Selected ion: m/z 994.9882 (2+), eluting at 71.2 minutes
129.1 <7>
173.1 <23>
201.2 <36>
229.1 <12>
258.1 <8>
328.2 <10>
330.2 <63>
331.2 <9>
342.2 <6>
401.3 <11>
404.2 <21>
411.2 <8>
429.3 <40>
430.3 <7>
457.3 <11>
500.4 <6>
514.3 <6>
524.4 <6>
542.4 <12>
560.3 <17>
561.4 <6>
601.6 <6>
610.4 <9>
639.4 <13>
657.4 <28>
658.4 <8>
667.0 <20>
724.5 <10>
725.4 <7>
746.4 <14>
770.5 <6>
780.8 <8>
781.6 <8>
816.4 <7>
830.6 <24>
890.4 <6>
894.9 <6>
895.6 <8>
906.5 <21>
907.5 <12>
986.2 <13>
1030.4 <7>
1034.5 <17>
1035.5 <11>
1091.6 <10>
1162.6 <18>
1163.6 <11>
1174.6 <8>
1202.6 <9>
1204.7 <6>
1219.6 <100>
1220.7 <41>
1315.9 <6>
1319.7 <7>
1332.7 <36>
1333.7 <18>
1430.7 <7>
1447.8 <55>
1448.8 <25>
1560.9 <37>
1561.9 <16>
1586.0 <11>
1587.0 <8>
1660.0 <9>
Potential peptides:
- SLEVLDIGQQC[+57.0215]WRPC[+57.0215]K, probability 0.99
PTMs: carbamidomethylation on C11 and carbamidomethylation on C15
Formula: C85H137N25O26S2
Monoisotopic mass: 1987.9608 Da
Precursor mass error: +0.5 ppm
Intensity explained: 86%
Bonds covered: 12 of 15
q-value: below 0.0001
Protein match: Kelch repeat and K+ channel tetramerisation domain containing protein (TGME49_262150, S8F4L7)
Location: 551-566
Species: Toxoplasma gondii
Observed mass: 1987.962 Da
Peak identities:
129.1 <7> "y_1-H2O"
173.1 <23> "a_2"
201.2 <36> "b_2"
229.1 <12> "unassigned"
258.1 <8> "unassigned"
328.2 <10> "unassigned"
330.2 <63> "b_3"
331.2 <9> "unassigned"
342.2 <6> "unassigned"
401.3 <11> "a_4"
404.2 <21> "y_3"
411.2 <8> "b_4-H2O"
429.3 <40> "b_4"
430.3 <7> "b_4 M+1"
457.3 <11> "unassigned"
500.4 <6> "unassigned"
514.3 <6> "a_5"
524.4 <6> "b_5-H2O"
542.4 <12> "b_5"
560.3 <17> "y_4"
561.4 <6> "y_4 M+1"
601.6 <6> "unassigned"
610.4 <9> "y_9(2+)"
639.4 <13> "b_6-H2O"
657.4 <28> "b_6"
658.4 <8> "b_6 M+1"
667.0 <20> "y_10(2+)"
724.5 <10> "y_11(2+)"
725.4 <7> "unassigned"
746.4 <14> "y_5"
770.5 <6> "b_7"
780.8 <8> "y_12(2+)"
781.6 <8> "unassigned"
816.4 <7> "unassigned"
830.6 <24> "y_13(2+)"
890.4 <6> "unassigned"
894.9 <6> "y_14(2+)"
895.6 <8> "unassigned"
906.5 <21> "y_6"
907.5 <12> "y_6 M+1"
986.2 <13> "parent-H2O(2+)"
1030.4 <7> "unassigned"
1034.5 <17> "y_7"
1035.5 <11> "y_7 M+1"
1091.6 <10> "unassigned"
1162.6 <18> "y_8"
1163.6 <11> "y_8 M+1"
1174.6 <8> "unassigned"
1202.6 <9> "y_9-NH3"
1204.7 <6> "unassigned"
1219.6 <100> "y_9"
1220.7 <41> "y_9 M+1"
1315.9 <6> "unassigned"
1319.7 <7> "unassigned"
1332.7 <36> "y_10"
1333.7 <18> "y_10 M+1"
1430.7 <7> "y_11-NH3"
1447.8 <55> "y_11"
1448.8 <25> "y_11 M+1"
1560.9 <37> "y_12"
1561.9 <16> "y_12 M+1"
1586.0 <11> "b_13"
1587.0 <8> "b_13 M+1"
1660.0 <9> "y_13"

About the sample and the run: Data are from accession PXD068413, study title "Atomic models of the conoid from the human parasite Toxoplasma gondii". Species: Toxoplasma gondii. Proteolysis was carried out with trypsin. Mass spectrometer: Orbitrap Eclipse. MS2 resolution: low (0.5 m/z tolerance).